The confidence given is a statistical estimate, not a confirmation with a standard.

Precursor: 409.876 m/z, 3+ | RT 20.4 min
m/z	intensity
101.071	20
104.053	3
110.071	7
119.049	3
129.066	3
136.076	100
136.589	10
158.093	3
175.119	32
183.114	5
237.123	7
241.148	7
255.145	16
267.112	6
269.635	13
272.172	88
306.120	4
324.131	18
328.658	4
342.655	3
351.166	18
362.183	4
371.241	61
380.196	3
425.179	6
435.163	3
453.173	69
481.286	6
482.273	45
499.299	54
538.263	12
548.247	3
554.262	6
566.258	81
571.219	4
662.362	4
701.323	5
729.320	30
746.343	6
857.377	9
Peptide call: DAHELYQVPR
Estimated probability: 99%
Theoretical neutral mass: 1226.6044 Da | Cleavages seen: 7 of 9 | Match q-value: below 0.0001 | Protein: Aldehyde Dehydrogenase (Celly_1449, F0RIE5) | Residues: 432-441 | Precursor neutral mass: 1226.606 Da
Assignments:
101.071	20	imm. Q
104.053	3	?
110.071	7	imm. H
119.049	3	?
129.066	3	?
136.076	100	imm. Y
136.589	10	y2++
158.093	3	y1-NH3
175.119	32	y1
183.114	5	?
237.123	7	?
241.148	7	?
255.145	16	y2-NH3
267.112	6	?
269.635	13	?
272.172	88	y2
306.120	4	b3-H2O
324.131	18	b3
328.658	4	?
342.655	3	?
351.166	18	?
362.183	4	internal HEL-H2O
371.241	61	y3
380.196	3	internal HEL
425.179	6	a4
435.163	3	b4-H2O
453.173	69	b4
481.286	6	y4-H2O
482.273	45	y4-NH3
499.299	54	y4
538.263	12	a5
548.247	3	b5-H2O
554.262	6	?
566.258	81	b5
571.219	4	?
662.362	4	y5
701.323	5	a6
729.320	30	b6
746.343	6	?
857.377	9	b7

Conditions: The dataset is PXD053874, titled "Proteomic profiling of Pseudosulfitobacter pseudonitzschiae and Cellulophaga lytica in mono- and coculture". Species listed for the study: Cellulophaga lytica and Pseudosulfitobacter pseudonitzschiae. Conditions of this sample: material: cells from agar colonies; medium: RMAR agar (1.2% agar). Digested with trypsin. Spectra were recorded on Orbitrap Exploris 480 using HCD fragmentation.